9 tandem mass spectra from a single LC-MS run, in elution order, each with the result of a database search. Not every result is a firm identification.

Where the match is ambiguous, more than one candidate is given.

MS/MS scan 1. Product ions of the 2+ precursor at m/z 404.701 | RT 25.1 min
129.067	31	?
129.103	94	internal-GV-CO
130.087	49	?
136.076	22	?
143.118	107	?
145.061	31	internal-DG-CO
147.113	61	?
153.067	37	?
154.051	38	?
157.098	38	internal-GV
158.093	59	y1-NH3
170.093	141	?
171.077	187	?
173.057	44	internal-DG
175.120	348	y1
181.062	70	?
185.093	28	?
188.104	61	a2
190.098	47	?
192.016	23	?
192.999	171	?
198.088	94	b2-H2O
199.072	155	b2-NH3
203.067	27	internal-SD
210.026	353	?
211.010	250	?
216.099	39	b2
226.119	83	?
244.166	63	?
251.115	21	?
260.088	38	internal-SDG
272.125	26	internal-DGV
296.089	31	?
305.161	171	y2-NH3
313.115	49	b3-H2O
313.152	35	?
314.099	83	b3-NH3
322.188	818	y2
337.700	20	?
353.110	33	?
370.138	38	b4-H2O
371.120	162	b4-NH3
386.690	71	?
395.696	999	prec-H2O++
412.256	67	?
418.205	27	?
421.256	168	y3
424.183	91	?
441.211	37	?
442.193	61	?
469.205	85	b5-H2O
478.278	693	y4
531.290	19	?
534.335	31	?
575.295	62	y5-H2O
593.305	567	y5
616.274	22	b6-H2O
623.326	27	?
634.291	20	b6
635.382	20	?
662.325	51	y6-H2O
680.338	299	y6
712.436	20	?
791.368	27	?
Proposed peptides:
1. QSDGVFR (0.99)
Modified residues: none
Chemical formula: C34H53N11O12
Explained intensity: 69%
Organism: Chlamydomonas reinhardtii
Specificity: one end was not made by the enzyme

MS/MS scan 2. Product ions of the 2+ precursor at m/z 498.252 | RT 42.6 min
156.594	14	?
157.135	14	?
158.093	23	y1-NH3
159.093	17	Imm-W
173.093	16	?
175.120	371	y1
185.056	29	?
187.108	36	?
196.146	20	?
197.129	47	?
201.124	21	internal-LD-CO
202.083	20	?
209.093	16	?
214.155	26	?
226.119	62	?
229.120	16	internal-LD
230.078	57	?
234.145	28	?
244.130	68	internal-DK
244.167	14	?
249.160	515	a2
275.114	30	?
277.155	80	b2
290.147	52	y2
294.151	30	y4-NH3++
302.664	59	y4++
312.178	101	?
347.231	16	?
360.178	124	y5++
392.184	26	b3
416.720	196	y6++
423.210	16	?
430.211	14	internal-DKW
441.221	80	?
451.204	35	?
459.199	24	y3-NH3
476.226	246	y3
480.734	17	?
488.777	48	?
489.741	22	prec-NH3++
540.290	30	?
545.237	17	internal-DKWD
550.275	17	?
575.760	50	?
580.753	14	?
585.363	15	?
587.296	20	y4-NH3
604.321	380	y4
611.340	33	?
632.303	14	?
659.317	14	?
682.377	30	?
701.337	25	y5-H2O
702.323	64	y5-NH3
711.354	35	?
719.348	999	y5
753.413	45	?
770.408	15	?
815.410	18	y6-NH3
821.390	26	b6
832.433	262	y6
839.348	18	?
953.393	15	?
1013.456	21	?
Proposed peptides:
1. YLDKWDR (0.99)
Modified residues: none
Chemical formula: C46H66N12O13
Explained intensity: 77%
Organism: Chlamydomonas reinhardtii
Specificity: one end was not made by the enzyme

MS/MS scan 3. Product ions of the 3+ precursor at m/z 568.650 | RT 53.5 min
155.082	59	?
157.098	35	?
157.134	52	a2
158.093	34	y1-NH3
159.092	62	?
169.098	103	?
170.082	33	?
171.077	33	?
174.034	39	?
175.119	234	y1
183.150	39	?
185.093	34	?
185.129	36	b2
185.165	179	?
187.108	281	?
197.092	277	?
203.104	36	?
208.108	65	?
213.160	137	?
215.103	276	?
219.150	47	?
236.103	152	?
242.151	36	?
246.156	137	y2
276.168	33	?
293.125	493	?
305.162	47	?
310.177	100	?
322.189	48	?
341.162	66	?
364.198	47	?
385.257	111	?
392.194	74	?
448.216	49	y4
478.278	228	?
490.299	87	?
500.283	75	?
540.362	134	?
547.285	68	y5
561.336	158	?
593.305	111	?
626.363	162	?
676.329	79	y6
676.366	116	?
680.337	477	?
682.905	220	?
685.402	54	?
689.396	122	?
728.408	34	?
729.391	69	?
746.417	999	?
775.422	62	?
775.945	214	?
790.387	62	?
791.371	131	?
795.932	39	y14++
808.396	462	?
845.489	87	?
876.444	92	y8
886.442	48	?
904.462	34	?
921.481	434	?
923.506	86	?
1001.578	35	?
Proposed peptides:
1. IAKYKLE(-h2o)TVEVSDAR (0.35)

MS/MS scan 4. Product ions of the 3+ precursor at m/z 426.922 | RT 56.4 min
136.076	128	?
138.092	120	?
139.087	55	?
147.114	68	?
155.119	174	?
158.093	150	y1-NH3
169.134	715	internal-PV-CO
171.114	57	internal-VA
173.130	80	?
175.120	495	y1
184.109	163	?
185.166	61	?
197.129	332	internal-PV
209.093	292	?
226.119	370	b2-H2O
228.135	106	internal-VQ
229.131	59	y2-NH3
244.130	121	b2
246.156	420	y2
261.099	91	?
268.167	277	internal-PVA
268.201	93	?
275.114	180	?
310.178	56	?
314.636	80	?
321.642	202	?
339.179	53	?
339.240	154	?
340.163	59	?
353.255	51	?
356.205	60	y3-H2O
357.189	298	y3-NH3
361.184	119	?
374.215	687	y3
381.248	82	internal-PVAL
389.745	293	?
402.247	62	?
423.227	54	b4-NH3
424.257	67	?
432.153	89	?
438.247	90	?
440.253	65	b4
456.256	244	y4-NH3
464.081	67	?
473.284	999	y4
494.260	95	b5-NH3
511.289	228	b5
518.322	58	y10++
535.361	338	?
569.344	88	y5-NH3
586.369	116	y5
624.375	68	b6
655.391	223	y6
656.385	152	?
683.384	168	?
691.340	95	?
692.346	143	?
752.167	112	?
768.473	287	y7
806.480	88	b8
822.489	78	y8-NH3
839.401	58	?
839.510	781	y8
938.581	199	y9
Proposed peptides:
1. DKPVALS(-h2o)IVQAR (0.90)
Modified residues: dehydration on S7
Chemical formula: C57H99N17O16
Explained intensity: 66%
Organism: Chlamydomonas reinhardtii

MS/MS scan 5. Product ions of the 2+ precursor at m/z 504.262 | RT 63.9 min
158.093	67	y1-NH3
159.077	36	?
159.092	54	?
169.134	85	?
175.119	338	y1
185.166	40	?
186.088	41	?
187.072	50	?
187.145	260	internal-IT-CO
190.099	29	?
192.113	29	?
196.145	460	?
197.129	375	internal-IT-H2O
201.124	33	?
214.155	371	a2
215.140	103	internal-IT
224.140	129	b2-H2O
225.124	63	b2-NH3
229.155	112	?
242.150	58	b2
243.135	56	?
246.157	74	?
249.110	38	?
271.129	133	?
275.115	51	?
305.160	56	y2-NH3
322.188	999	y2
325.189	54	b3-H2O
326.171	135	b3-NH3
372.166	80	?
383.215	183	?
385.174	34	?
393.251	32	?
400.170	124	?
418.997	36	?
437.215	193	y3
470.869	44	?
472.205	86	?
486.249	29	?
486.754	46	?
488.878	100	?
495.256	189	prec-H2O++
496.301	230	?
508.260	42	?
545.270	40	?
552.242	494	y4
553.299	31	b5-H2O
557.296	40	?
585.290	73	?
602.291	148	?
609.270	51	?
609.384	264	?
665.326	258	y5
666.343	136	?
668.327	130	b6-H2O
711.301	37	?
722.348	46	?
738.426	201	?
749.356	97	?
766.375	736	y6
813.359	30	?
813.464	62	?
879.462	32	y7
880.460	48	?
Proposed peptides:
1. QITLDDFR (0.99)
Modified residues: none
Chemical formula: C44H70N12O15
Explained intensity: 58%
Organism: Chlamydomonas reinhardtii
Specificity: one end was not made by the enzyme

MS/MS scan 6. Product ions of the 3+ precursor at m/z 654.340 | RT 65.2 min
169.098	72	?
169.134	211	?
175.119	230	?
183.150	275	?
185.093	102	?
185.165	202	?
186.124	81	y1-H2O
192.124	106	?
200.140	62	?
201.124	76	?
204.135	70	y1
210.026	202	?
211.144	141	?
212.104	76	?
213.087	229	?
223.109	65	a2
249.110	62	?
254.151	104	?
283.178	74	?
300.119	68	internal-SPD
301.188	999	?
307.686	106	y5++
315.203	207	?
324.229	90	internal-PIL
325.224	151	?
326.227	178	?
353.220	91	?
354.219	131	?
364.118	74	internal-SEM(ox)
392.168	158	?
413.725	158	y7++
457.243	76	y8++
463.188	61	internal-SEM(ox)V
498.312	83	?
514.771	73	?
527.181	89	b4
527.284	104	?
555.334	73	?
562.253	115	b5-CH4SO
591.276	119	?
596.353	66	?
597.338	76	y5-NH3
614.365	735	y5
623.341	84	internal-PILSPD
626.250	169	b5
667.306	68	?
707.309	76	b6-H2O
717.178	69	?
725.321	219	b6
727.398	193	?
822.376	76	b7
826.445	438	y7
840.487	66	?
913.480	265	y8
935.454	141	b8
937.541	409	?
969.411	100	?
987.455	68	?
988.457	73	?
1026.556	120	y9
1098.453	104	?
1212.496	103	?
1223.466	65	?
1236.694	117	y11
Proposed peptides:
1. YSEM(ox)VVPILSPDPAKNK(cam) (0.65)
2. YSEM(ox)VVPILSPDPAK(cam)NK (0.10)
Same sequence; the site is what is uncertain.

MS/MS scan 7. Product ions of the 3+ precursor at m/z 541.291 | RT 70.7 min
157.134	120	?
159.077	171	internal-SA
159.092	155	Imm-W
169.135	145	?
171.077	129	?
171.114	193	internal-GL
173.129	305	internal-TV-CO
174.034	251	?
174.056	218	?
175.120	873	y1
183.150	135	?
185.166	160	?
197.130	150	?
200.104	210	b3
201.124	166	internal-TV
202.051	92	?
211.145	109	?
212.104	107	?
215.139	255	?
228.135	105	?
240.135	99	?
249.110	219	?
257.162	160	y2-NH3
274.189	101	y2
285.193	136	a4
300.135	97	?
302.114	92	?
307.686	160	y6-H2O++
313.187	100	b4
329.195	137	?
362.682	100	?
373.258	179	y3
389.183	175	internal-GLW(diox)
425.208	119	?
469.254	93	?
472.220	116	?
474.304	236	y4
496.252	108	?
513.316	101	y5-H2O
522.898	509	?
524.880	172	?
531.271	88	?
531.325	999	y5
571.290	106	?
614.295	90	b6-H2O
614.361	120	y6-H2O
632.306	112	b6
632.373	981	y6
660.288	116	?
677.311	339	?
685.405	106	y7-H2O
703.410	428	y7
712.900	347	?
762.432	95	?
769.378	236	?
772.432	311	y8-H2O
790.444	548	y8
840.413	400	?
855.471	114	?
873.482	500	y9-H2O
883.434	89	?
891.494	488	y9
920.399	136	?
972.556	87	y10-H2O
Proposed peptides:
1. AAGLW(diox)TVTSATGTVVR (0.85)
Modified residues: dioxidation on W5
Chemical formula: C70H116N20O24
Explained intensity: 58%
Organism: Chlamydomonas reinhardtii

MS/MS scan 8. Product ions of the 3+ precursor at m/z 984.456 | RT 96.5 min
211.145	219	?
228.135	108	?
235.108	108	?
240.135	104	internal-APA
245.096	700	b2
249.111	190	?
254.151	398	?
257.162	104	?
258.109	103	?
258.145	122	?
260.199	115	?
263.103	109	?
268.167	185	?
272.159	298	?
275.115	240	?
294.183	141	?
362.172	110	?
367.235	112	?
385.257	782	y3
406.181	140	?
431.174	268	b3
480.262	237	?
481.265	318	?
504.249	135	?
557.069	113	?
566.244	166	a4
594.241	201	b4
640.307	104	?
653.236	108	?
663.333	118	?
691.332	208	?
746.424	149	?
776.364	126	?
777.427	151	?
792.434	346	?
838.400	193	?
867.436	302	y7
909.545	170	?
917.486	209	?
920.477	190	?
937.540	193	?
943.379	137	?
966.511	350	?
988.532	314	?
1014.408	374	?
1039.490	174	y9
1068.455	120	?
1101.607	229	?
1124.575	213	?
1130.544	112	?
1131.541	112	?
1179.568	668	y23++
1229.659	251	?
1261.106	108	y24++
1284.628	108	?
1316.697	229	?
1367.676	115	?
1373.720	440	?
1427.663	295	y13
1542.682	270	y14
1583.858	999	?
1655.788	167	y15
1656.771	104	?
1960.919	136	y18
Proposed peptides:
1. PM(ox)WYPGATAPAHLDGSMLGDYGFDPLR (0.85)
Modified residues: oxidation on M2
Chemical formula: C134H191N33O39S2
Explained intensity: 30%
Organism: Chlamydomonas reinhardtii

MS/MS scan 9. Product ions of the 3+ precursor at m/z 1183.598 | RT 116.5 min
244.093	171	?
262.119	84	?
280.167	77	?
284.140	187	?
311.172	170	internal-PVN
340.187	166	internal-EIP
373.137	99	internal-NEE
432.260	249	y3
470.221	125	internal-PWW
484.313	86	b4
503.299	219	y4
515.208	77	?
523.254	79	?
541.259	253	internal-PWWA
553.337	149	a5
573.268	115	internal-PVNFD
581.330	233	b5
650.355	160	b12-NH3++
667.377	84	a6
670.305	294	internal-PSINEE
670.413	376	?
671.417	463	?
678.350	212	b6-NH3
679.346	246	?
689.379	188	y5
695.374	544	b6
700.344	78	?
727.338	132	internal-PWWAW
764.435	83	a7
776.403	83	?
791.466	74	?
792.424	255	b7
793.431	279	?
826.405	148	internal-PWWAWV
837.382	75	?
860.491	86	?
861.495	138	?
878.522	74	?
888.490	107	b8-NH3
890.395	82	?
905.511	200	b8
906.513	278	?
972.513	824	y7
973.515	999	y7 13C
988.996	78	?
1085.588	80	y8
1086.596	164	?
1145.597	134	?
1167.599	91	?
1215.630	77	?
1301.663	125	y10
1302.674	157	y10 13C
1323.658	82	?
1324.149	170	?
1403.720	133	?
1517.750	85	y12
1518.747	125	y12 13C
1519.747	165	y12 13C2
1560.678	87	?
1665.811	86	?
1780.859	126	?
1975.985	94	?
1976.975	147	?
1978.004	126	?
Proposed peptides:
1. KLLED(-h2o)NPIPSINEEPVNFDTSEIPWWAWVK (0.35)

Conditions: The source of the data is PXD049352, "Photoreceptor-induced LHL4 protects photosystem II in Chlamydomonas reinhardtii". Sampled organism(s): Chlamydomonas reinhardtii. Enzyme used for proteolysis: trypsin. The mass spectrometer used for acquisition was Orbitrap Exploris 480.